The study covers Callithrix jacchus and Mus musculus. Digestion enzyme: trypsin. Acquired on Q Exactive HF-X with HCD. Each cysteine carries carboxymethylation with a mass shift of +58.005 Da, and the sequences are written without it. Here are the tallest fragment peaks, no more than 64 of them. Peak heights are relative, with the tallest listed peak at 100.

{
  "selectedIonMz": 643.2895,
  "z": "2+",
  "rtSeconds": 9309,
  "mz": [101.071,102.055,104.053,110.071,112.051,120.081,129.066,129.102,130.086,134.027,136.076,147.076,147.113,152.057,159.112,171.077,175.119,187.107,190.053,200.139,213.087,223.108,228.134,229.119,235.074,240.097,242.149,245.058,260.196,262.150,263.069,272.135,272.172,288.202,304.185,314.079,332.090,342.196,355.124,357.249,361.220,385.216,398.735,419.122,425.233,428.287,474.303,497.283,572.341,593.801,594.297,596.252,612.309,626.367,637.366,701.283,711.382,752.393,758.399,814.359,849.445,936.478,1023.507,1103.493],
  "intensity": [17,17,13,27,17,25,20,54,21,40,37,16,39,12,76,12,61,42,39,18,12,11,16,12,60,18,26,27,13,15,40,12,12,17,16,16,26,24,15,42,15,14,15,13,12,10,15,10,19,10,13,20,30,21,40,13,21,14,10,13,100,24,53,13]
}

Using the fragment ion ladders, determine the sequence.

Precursor: m/z 643.2895; charge: 2+; neutral mass: 1284.564 Da.

y ladder (C-terminus first), start = water + proton (19.018):
y1 175.119: +156.101 = R
y2 262.150: +87.031 = S
y3 361.220: +99.070 = V
y4 474.303: +113.083 = L/I
y5 637.366: +163.063 = Y
y6 752.393: +115.027 = D
y7 849.445: +97.052 = P
y8 936.478: +87.033 = S
y9 1023.507: +87.029 = S
From the final y ion to the full peptide (MH+): 262.06 = a gap, perhaps C(+58.01) + T, or D + M(+15.99), or M + M

Putting the steps together: [262.06 Da]SSPDYLVSR. This is not a full sequence. L = Leu or Ile.

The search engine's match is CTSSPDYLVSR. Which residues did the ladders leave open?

262.06 Da is C[+58.0055]T, whose residues add up to 262.062.
The peptide's calculated mass is 1284.566 Da.

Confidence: very high
Peak labels:
134.027  a1
136.076  Y immonium
175.119  y1
235.074  a2
245.058  b2-H2O
262.150  y2
263.069  b2
332.090  b3-H2O
361.220  y3
419.122  b4-H2O
474.303  y4
637.366  y5
752.393  y6
849.445  y7
936.478  y8
1023.507  y9